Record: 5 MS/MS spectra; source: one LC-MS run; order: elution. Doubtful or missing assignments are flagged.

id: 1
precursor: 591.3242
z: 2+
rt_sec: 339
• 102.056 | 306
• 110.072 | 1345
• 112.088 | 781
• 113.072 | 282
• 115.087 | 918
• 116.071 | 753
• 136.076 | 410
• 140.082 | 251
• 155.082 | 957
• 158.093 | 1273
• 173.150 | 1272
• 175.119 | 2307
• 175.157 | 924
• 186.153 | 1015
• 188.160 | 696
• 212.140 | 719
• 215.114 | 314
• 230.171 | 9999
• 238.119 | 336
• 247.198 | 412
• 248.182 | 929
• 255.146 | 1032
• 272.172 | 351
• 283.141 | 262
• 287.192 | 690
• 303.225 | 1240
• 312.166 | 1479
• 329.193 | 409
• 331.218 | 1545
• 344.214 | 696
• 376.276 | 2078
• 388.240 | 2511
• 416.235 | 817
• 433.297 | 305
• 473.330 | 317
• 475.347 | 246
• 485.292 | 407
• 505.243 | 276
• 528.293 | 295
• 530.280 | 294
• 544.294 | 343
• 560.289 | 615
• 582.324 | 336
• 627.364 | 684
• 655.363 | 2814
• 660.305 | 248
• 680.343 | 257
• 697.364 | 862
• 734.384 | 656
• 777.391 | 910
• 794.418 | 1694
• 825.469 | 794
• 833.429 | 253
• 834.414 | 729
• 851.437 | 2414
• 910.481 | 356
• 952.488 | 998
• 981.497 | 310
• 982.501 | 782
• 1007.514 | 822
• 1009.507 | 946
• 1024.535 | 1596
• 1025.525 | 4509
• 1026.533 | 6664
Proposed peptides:
1. (+229.16)-TGPP(+15.99)GPTGPR, 75%
Peak identities:
| m/z | ion |
|---|---|
| 175.119 | y1 |
| 272.172 | y2 |
| 329.193 | y3 |
| 697.364 | y7 |
| 794.418 | y8 |
| 851.437 | y9 |
| 331.218 | b1 |
| 388.240 | b2 |
| 485.292 | b3 |
| 655.363 | b5 |
| 910.481 | b8 |
| 158.093 | y1-NH3 |
| 255.146 | y2-NH3 |
| 312.166 | y3-NH3 |
| 680.343 | y7-NH3 |
| 777.391 | y8-NH3 |
| 833.429 | y9-H2O |
| 834.414 | y9-NH3 |
| 303.225 | a1 |
| 627.364 | a5 |
| 582.324 | precursor-H2O(2+) |
| 112.088 | Imm-R-NH3 |
| 230.171 | cleaved tag |

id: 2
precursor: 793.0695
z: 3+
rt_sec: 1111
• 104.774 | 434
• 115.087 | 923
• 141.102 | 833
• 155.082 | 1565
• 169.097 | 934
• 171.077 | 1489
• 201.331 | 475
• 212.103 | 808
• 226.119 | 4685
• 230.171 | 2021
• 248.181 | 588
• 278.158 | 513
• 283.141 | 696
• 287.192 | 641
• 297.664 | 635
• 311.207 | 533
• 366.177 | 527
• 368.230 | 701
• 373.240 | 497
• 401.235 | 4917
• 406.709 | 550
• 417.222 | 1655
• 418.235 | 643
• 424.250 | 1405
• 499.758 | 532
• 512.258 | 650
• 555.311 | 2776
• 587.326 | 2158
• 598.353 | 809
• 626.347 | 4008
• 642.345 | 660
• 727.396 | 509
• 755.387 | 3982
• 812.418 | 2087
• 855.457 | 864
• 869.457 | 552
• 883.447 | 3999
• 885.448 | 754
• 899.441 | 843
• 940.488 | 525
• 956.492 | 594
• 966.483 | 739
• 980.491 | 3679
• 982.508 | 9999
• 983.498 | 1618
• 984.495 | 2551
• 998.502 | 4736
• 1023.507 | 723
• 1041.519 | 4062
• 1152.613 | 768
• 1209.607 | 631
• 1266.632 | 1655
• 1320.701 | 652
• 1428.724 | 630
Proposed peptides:
1. (+229.16)-GNPGAEGATGPAGIP(+15.99)GP(+15.99)QGIGGQR, 70%
Peak identities:
| m/z | ion |
|---|---|
| 417.222 | y4 |
| 587.326 | y6 |
| 885.448 | y9 |
| 998.502 | y10 |
| 499.758 | y10(2+) |
| 287.192 | b1 |
| 401.235 | b2 |
| 555.311 | b4 |
| 626.347 | b5 |
| 755.387 | b6 |
| 812.418 | b7 |
| 883.447 | b8 |
| 984.495 | b9 |
| 1041.519 | b10 |
| 1209.607 | b12 |
| 1266.632 | b13 |
| 980.491 | y22-NH3(2+) |
| 966.483 | b9-H2O |
| 1023.507 | b10-H2O |
| 373.240 | a2 |
| 598.353 | a5 |
| 727.396 | a6 |
| 855.457 | a8 |
| 141.102 | int(PA-CO) |
| 155.082 | int(PG) |
| 169.097 | int(PA) |
| 171.077 | int(P(+15.99)G) |
| 212.103 | int(NP) |
| 226.119 | int(PGA) |
| 283.141 | int(GPAG) |
| 230.171 | cleaved tag |

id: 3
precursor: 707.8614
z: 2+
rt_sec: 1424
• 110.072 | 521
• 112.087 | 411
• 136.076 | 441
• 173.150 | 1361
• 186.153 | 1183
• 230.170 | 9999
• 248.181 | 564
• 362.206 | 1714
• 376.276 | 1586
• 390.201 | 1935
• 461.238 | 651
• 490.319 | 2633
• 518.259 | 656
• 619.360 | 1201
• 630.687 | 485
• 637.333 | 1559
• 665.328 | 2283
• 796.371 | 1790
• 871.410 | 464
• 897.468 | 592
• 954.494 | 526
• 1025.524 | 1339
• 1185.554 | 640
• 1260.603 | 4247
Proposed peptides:
1. (+229.16)-C(+57.02)AGFMEGGK(+229.16), 99%
Chemical formula: C55[13C]8H101N13[15N]2O17S2
Share of listed intensity explained: 73%
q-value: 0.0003
Peak identities:
| m/z | ion |
|---|---|
| 376.276 | y1 |
| 490.319 | y3 |
| 619.360 | y4 |
| 897.468 | y6 |
| 954.494 | y7 |
| 1025.524 | y8 |
| 390.201 | b1 |
| 461.238 | b2 |
| 518.259 | b3 |
| 665.328 | b4 |
| 796.371 | b5 |
| 362.206 | a1 |
| 637.333 | a4 |
| 230.170 | cleaved tag |

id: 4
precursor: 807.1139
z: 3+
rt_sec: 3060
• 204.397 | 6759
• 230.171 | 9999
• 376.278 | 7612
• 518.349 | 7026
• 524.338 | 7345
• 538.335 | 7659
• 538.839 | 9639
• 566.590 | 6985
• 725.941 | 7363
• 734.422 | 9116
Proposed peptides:
1. (+229.16)-K(+229.16)FNNLFAGGNYSEAAK(+229.16) with an M+1 precursor, 90%
Chemical formula: C102[13C]12H175N24[15N]3O30
Share of listed intensity explained: 64%
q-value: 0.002
Protein: Clathrin heavy chain (cltcb, A0A8M2B3R2)
Organism: Danio rerio
Peak identities:
| m/z | ion |
|---|---|
| 376.278 | y1 |
| 518.349 | y3 |
| 734.422 | y5 |
| 538.335 | b5(2+) |
| 230.171 | cleaved tag |
| 538.839 | b5(2+) M+1 |

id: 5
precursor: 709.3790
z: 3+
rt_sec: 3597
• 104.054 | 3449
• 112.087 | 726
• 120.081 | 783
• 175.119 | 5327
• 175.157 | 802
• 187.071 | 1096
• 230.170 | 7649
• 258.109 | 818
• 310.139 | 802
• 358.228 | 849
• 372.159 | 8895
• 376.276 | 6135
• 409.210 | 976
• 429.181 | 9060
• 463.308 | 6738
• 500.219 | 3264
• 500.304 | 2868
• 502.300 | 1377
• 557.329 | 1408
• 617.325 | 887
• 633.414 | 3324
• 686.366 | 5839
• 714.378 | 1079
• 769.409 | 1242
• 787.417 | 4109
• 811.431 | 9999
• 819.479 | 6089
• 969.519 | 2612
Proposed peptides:
1. (+229.16)-QAAGETLSVIDPPDVLDR with an M+1 precursor, 99%
Chemical formula: C89[13C]4H154N23[15N]O32
Share of listed intensity explained: 49%
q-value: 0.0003
Peak identities:
| m/z | ion |
|---|---|
| 175.119 | y1 |
| 502.300 | y4 |
| 617.325 | y5 |
| 714.378 | y6 |
| 811.431 | y7 |
| 358.228 | b1 |
| 500.304 | b3 |
| 557.329 | b4 |
| 686.366 | b5 |
| 787.417 | b6 |
| 769.409 | b6-H2O |
| 969.519 | b8-H2O |
| 258.109 | int(AGE) |
| 310.139 | int(DPP) |
| 409.210 | int(PPDV) |
| 112.087 | Imm-R-NH3 |
| 230.170 | cleaved tag |

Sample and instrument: The sample is from Danio rerio. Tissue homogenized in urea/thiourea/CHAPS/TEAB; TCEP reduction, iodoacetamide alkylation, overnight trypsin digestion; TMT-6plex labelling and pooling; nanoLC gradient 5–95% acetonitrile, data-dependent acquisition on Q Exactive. Recorded for this sample: material: testis; time: 21 days exposure. Proteolysis was carried out with trypsin. For these measurements the instrument was Q Exactive.